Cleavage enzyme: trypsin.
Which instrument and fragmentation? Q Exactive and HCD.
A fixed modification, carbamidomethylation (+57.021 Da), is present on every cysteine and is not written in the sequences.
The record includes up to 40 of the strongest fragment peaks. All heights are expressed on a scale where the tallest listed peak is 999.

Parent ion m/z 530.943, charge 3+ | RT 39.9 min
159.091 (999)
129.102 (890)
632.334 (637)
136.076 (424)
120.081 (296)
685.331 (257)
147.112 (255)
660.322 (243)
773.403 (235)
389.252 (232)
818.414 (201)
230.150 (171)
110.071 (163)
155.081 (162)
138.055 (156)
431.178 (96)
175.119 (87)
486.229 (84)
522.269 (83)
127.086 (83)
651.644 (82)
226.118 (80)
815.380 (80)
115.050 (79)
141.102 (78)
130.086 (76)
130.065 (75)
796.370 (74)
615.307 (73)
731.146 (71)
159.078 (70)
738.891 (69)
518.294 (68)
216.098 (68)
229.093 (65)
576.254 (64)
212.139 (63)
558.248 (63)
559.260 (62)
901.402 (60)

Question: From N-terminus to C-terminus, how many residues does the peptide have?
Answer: The peptide has 12 residues.

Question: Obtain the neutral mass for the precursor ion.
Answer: Computed: 1589.807 Da. Method: (m/z − 1.00728) × 3.

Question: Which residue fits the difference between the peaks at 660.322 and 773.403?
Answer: Measured gap 113.081 versus residue mass 113.084: a match to leucine or isoleucine (L/I).

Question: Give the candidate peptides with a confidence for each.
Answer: TKIDSDLWNEK(+114.04)K, 99%

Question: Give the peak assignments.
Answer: 147.112 = y1+, 389.252 = y2+, 518.294 = y3+, 632.334 = y4+, 818.414 = y5+, 230.150 = b2+, 660.322 = b6+, 773.403 = b7+, 129.102 = y1-H2O+, 130.086 = y1-NH3+, 615.307 = y4-NH3+, 212.139 = b2-H2O+, 431.178 = int. IDSD, 486.229 = int. NEK(+114.04), 159.091 = imm(W)

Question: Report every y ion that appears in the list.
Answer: y1, y2, y3, y4 and y5.

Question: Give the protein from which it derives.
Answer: Interferon-gamma-inducible GTPase 10 (Gm12250, Q0GUM3), residues 182 to 193.